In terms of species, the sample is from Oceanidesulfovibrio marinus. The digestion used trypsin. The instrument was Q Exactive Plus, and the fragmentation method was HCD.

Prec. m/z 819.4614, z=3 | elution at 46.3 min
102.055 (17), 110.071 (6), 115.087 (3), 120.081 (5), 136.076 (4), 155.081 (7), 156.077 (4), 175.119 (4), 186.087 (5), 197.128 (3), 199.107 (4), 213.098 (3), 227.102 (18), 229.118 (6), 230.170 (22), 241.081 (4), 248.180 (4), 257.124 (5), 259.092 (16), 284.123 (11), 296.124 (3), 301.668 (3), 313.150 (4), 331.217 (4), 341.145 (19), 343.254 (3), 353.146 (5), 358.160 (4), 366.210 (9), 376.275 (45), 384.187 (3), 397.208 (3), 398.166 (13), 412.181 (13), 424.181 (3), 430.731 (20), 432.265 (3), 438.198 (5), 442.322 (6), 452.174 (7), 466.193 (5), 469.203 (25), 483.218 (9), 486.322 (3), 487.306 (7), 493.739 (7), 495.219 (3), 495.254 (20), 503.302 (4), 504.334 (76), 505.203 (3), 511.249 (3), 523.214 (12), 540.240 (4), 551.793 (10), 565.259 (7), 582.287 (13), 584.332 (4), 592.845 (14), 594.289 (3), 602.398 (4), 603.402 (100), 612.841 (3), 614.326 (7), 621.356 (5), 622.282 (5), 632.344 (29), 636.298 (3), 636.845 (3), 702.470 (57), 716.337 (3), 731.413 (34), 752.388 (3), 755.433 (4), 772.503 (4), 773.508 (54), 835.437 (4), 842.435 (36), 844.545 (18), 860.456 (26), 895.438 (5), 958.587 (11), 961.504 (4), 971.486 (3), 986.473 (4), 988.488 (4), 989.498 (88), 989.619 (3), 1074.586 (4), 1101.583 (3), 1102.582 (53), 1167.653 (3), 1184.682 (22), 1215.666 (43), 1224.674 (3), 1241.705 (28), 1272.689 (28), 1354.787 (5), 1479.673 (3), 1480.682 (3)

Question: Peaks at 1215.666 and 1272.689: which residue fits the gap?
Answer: The gap comes to 57.023. The residue that fits is glycine (G), residue mass 57.021.

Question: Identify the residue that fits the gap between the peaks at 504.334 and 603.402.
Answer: Subtraction gives 99.068, which matches the residue mass of valine (V) (99.068).

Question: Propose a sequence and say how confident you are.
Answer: [+229.1629]-TTAEVEEILGPENAAVVQK[+229.1629]
Match probability: 99%

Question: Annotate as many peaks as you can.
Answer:
| m/z | ion |
|---|---|
| 102.055 | imm E |
| 155.081 | int GP |
| 186.087 | int NA |
| 199.107 | int PE-CO |
| 227.102 | int PE |
| 229.118 | int EV |
| 230.170 | intact tag |
| 241.081 | int EE-H2O |
| 257.124 | int NAA |
| 259.092 | int EE |
| 284.123 | int GPE |
| 331.217 | b1 |
| 341.145 | int PEN |
| 358.160 | int EVE |
| 376.275 | y1 |
| 397.208 | int LGPE |
| 398.166 | int GPEN |
| 412.181 | int PENA |
| 432.265 | b2 |
| 483.218 | int PENAA |
| 486.322 | y2-H2O |
| 487.306 | y2-NH3 |
| 503.302 | b3 |
| 504.334 | y2 |
| 582.287 | int PENAAV |
| 584.332 | y9-NH3++ |
| 592.845 | y9++ |
| 603.402 | y3 |
| 612.841 | y10-NH3++ |
| 621.356 | y10++ |
| 632.344 | b4 |
| 702.470 | y4 |
| 731.413 | b5 |
| 773.508 | y5 |
| 844.545 | y6 |
| 860.456 | b6 |
| 958.587 | y7 |
| 961.504 | a7 |
| 971.486 | b7-H2O |
| 989.498 | b7 |
| 1074.586 | a8 |
| 1102.582 | b8 |
| 1167.653 | y9-NH3 |
| 1184.682 | y9 |
| 1215.666 | b9 |
| 1224.674 | y10-NH3 |
| 1241.705 | y10 |
| 1272.689 | b10 |
| 1354.787 | y11 |